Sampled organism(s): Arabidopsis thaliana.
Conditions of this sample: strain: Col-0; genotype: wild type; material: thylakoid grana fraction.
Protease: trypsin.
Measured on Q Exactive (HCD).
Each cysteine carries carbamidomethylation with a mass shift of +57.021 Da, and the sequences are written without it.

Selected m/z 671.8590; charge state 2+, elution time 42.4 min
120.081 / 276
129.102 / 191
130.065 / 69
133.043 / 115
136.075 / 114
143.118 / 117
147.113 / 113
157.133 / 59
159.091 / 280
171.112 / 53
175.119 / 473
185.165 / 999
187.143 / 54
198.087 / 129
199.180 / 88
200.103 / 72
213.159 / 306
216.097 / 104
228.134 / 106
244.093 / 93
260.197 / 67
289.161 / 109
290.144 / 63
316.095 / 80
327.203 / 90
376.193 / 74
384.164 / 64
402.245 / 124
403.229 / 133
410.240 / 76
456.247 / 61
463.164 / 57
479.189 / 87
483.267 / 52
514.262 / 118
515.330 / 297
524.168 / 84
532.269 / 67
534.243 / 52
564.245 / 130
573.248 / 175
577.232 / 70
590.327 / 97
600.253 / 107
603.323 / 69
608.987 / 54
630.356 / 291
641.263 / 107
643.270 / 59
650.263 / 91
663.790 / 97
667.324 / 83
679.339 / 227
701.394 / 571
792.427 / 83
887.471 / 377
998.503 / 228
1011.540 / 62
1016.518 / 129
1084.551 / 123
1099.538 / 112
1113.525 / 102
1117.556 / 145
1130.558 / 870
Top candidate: VINT(fo)WADIINR
Estimated probability: 90%
Competing matches: none close
Molecular formula: C60H95N17O18; Explained intensity: 56%; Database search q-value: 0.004; Protein match: Photosystem II protein D1 (psbA, P83755); Protein positions: 313-323; Species: Arabidopsis thaliana; Neutral mass: 1341.703 Da; Order not shown by the fragments: V1-I2
Ion assignments: 175.119 y1+, 289.161 y2+, 402.245 y3+, 515.330 y4+, 630.356 y5+, 701.394 y6+, 887.471 y7+, 1016.518 y8+, 1130.558 y9+, 213.159 b2+, 327.203 b3+, 456.247 b4+, 998.503 y8-H2O+, 1113.525 y9-NH3+, 185.165 a2+, 216.097 internal NT(fo)-CO, 228.134 internal IN, 244.093 internal NT(fo), 159.091 W immonium